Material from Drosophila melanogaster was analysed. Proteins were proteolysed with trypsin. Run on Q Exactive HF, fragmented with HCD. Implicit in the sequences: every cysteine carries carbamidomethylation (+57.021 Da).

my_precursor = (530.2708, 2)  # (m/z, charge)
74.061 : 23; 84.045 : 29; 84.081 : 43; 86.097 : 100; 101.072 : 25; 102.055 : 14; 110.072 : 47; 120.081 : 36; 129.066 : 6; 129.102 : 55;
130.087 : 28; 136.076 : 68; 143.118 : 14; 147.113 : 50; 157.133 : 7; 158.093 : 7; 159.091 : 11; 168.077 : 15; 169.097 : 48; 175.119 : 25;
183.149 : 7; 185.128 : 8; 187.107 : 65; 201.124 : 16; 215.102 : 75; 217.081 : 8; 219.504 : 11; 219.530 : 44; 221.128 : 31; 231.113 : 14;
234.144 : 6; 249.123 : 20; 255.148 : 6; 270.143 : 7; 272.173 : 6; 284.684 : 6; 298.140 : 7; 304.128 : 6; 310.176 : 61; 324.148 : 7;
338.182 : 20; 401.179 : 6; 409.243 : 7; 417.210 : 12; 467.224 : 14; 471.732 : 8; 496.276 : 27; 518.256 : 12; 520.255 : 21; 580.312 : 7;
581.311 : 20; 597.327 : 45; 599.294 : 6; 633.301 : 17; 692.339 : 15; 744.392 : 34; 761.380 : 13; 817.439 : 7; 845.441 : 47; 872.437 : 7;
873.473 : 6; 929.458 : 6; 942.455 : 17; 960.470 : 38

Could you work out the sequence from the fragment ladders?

Precursor neutral mass is 1058.527 Da (m/z 530.2708, charge state 2+).

y series, read from the C-terminus, starting from water plus a proton (19.018):
y1 147.113: +128.095 = K
y2 310.176: +163.063 = Y
y3 409.243: +99.067 = V
y4 496.276: +87.033 = S
y5 597.327: +101.051 = T
y6 744.392: +147.065 = F
y7 845.441: +101.049 = T
y8 960.470: +115.029 = D
The gap from the last y ion to the whole peptide (MH+) is 99.06, which corresponds to V

Result: VDTFTSVYK, 1058.528 Da (calculated).

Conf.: secure
Matched peaks:
74.061,immonium T
84.081,immonium K-NH3
120.081,immonium F
129.102,y1-H2O
130.087,y1-NH3
136.076,immonium Y
147.113,y1
187.107,a2
215.102,b2
217.081,internal DT
221.128,internal TF-CO
231.113,internal TF-H2O
249.123,internal TF
298.140,b3-H2O
310.176,y2
409.243,y3
471.732,y8-H2O++
496.276,y4
597.327,y5
744.392,y6
845.441,y7
942.455,y8-H2O
960.470,y8